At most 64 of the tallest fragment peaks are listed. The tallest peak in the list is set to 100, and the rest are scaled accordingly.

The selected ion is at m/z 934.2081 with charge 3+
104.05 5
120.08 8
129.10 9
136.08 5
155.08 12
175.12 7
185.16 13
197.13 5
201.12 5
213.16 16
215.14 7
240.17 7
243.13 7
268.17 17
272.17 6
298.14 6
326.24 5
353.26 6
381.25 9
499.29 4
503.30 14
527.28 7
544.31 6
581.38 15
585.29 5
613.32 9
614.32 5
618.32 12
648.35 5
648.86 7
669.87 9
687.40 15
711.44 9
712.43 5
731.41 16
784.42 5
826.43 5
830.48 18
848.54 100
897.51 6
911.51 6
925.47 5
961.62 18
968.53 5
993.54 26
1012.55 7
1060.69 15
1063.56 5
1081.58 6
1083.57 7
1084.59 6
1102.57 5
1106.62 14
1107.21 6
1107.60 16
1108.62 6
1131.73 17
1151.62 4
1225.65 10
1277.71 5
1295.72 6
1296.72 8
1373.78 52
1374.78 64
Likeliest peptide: IVLATNVAETSLTIPGIIYVIDSGLAR with an M+1 precursor
Conf.: 65%
Other contenders: EIVNASGLLAEAGLMSIAVLPGLPVLPR [25%]
More than one peptide fits the precursor and some of the fragments.
Peak labels (top candidate): [(1374.78, "y13 M+1"), (1373.78, "y13"), (993.54, "y9"), (830.48, "y8"), (268.17, "int. IPG"), (731.41, "y7"), (213.16, "b2"), (687.40, "y13 2+"), (1106.62, "y10"), (503.30, "y5"), (185.16, "a2"), (618.32, "y6"), (381.25, "int. IPGI"), (711.44, "b7"), (1296.72, "b13-NH3"), (1012.55, "b10"), (175.12, "y1"), (1295.72, "b13-H2O"), (911.51, "b9"), (1081.58, "b11-H2O"), (326.24, "b3"), (136.08, "immonium Y"), (1151.62, "y22 2+")]

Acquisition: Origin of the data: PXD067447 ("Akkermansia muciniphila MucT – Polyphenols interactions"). Sampled organism(s): Akkermansia muciniphila ATCC BAA-835. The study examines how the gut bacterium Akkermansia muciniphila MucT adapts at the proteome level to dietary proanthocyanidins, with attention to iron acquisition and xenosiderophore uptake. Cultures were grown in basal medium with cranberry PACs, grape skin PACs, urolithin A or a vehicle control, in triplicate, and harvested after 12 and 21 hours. The sample: strain: MucT (ATCC BAA-835); material: cells; medium: basal medium; treatment: vehicle control; time: 12 h. The protease used was trypsin. These are HCD spectra acquired on Orbitrap Exploris 480.